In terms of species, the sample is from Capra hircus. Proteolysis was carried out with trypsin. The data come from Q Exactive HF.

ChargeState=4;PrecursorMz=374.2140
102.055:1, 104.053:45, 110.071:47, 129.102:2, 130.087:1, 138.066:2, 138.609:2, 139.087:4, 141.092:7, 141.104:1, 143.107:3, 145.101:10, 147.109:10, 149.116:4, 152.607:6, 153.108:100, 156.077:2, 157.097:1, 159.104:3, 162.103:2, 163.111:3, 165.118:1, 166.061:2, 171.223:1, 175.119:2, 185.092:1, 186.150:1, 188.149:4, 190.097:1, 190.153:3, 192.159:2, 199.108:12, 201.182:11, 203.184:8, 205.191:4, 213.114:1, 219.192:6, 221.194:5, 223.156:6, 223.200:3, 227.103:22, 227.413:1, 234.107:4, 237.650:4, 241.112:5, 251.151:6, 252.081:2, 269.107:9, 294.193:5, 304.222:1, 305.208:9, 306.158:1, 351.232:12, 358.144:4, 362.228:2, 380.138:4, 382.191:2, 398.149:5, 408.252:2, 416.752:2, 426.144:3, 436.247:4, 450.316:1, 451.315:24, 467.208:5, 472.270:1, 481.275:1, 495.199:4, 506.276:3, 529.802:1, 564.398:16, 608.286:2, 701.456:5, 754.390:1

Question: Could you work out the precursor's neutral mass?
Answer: 1492.827 Da, i.e. (m/z − 1.00728) × 4.

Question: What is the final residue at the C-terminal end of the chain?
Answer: Lysine, written K.

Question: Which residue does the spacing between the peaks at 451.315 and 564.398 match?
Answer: The spacing of 113.083 matches leucine or isoleucine (L/I), whose residue mass is 113.084.

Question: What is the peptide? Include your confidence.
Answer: {"[+304.2054]-MPEMHLK[+304.2054]": "99%"}

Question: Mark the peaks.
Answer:
ion	m/z
immonium E	102.055
immonium M	104.053
immonium H	110.071
intact tag	305.208
y_3(2+)	351.232
internal EMH-H2O	380.138
internal MHL	382.191
internal EMH	398.149
a_1	408.252
y_4(2+)	416.752
b_1	436.247
y_1	451.315
y_5-H2O(2+)	472.270
y_5(2+)	481.275
internal PEMH	495.199
y_6(2+)	529.802
y_2	564.398
internal PEMHL	608.286
y_3	701.456

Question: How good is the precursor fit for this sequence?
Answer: With a calculated m/z of 374.2162, the error comes to -5.8 ppm.

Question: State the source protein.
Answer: AHNAK nucleoprotein (AHNAK, A0A452EQJ4), residues 3403 to 3409; the same sequence is also encoded elsewhere (other genes: 1).

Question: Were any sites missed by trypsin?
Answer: None were missed.

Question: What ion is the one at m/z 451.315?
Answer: m/z 451.315 is labelled y_1, which refers to the last residue (K), charge 1+.